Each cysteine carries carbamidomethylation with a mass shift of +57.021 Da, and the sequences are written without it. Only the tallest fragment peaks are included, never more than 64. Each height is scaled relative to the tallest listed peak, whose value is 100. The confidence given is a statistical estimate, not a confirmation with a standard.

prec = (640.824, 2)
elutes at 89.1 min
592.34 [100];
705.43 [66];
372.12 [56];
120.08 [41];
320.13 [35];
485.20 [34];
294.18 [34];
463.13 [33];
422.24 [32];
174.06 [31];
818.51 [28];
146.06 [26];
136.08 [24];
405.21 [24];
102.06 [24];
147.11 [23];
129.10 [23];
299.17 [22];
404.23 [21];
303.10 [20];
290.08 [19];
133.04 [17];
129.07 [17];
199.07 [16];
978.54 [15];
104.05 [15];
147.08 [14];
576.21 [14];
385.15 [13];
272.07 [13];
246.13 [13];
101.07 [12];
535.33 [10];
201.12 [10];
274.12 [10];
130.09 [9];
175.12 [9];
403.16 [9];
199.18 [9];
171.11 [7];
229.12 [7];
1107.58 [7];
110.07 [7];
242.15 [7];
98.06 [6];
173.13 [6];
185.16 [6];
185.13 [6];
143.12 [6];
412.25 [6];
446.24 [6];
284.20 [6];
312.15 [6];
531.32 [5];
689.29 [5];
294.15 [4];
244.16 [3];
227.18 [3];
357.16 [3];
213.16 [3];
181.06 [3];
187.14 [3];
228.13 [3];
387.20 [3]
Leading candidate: [Acetyl]-MECLIGIQFK
Confidence: 99%
PTMs: acetylation on the N-terminus
Molecular formula: C57H93N13O16S2
Monoisotopic mass: 1279.6305 Da
Backbone bonds with an ion: 9 of 9
From protein: Proteasome subunit beta (100116234, A0A7M7GBC3)
Protein positions: 1-10
Protein's organism: Nasonia vitripennis
Neutral mass: 1279.633 Da
Order not shown by the fragments: none
Ion assignments: 101.07 = Q immonium; 102.06 = E immonium; 104.05 = M immonium; 120.08 = F immonium; 129.10 = y1-H2O; 130.09 = y1-NH3; 133.04 = C(cam) immonium; 143.12 = int IG-CO; 146.06 = a1; 147.11 = y1; 171.11 = int IG; 174.06 = b1; 199.18 = int LI-CO; 227.18 = int LI; 242.15 = int IQ; 246.13 = int CL-CO; 272.07 = int EC-H2O; 274.12 = int CL; 284.20 = int LIG; 290.08 = int EC; 294.18 = y2; 299.17 = int GIQ; 303.10 = b2; 385.15 = int ECL-H2O; 403.16 = int ECL; 404.23 = y3-H2O; 405.21 = y3-NH3; 422.24 = y3; 446.24 = int GIQF; 463.13 = b3; 535.33 = y4; 576.21 = b4; 592.34 = y5; 689.29 = b5; 705.43 = y6; 818.51 = y7; 978.54 = y8; 1107.58 = y9

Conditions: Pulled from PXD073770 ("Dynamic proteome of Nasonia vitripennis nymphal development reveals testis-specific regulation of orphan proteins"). The biological source of the sample is Nasonia vitripennis. The digest was prepared with trypsin. The instrument was Q Exactive HF.